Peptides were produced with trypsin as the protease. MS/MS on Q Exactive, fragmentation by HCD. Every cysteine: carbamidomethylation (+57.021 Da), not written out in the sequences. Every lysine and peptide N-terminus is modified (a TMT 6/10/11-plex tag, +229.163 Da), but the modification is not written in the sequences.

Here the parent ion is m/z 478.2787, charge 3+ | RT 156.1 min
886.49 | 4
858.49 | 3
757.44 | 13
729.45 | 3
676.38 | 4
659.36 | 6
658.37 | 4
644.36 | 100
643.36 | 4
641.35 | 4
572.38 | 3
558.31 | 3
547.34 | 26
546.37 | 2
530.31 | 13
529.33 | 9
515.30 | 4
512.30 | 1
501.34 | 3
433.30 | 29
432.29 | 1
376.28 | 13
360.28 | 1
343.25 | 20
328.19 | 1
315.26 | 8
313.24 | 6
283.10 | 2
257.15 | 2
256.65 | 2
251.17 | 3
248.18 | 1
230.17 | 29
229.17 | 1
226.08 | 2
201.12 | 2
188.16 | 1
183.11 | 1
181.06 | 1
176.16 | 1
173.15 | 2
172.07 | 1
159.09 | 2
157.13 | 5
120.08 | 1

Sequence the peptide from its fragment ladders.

The precursor m/z of 478.2787 at charge 3+ translates to a neutral mass of 1431.814 Da.

Reading the y ions from the C-terminus, with water plus a proton (19.018) as the start:
y1 376.28: +357.26 = K(+229.16)
y2 433.30: +57.02 = G
y3 547.34: +114.04 = N
y4 676.38: +129.04 = E
Last y ion to whole peptide (MH+): 756.44 = a stretch of undetermined residues

Series: b; read from: N-terminus; start: a proton (1.007):
b1 343.25: +342.24 = L/I with the terminal +229.16
b2 529.33: +186.08 = W
b3 644.36: +115.03 = D
b4 757.44: +113.08 = L/I
b5 886.49: +129.05 = E
Going from the last b ion to the whole peptide (MH+ minus water): 528.32 = a stretch of undetermined residues

Peptide matched to the spectrum: LWDLENGK, computed mass 1431.813 Da. Telling L from I takes more than these masses.

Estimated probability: 99%
Fragment ions: Imm-W 159.09; int(NG) 172.07; cleaved tag 230.17; a1 315.26; b1 343.25; y1 376.28; y2 433.30; a2 501.34; b2 529.33; y3-NH3 530.31; y3 547.34; b3 644.36; y4-H2O 658.37; y4-NH3 659.36; y4 676.38; a4 729.45; b4 757.44; a5 858.49; b5 886.49